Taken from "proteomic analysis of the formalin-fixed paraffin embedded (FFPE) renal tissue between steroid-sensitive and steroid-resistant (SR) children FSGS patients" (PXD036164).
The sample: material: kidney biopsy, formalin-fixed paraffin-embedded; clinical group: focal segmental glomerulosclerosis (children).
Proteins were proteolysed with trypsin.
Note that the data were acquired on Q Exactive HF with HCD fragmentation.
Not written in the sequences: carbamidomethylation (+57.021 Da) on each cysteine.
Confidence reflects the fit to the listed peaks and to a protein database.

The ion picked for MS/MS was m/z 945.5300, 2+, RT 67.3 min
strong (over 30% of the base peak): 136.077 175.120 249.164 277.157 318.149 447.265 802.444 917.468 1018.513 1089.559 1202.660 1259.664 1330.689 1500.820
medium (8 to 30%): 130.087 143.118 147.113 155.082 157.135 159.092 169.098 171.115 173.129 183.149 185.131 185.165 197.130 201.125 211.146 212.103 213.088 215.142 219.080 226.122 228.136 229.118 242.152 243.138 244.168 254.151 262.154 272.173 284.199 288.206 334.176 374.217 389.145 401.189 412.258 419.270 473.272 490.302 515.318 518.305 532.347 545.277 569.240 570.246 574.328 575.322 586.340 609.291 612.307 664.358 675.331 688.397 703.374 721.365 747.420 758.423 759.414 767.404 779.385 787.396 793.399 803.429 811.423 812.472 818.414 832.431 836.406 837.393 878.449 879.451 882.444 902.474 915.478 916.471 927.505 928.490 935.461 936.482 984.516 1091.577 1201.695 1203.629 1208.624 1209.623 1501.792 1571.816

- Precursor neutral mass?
  1889.045 Da, which is the difference m/z − 1.00728 multiplied by 2.

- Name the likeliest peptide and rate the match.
  LYIGLAGLATDVQ(deam)TVAQR
P(correct): 95%

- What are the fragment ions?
  1259.66 is y12, 1089.56 is y10, 1330.69 is y13, 175.12 is y1, 1018.51 is y9, 136.08 is imm. Y, 1202.66 is y11, 277.16 is b2, 1500.82 is y15, 249.16 is a2, 802.44 is y7, 447.27 is b4, 917.47 is y8, 284.20 is internal IGL, 703.37 is y6, 374.22 is y3, 143.12 is internal IG-CO, 242.15 is internal GLA, 545.28 is y10 2+, 574.33 is y5, 688.40 is b7, 201.13 is internal TV, 171.12 is internal IG, 334.18 is internal YIG, 185.13 is internal LA, 419.27 is a4, 173.13 is internal TV-CO, 229.12 is internal VQ(deam), 157.14 is internal LA-CO

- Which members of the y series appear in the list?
  y1, y3, y5, y6, y7, y8, y9, y10, y11, y12, y13 and y15.

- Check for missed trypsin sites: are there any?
  None.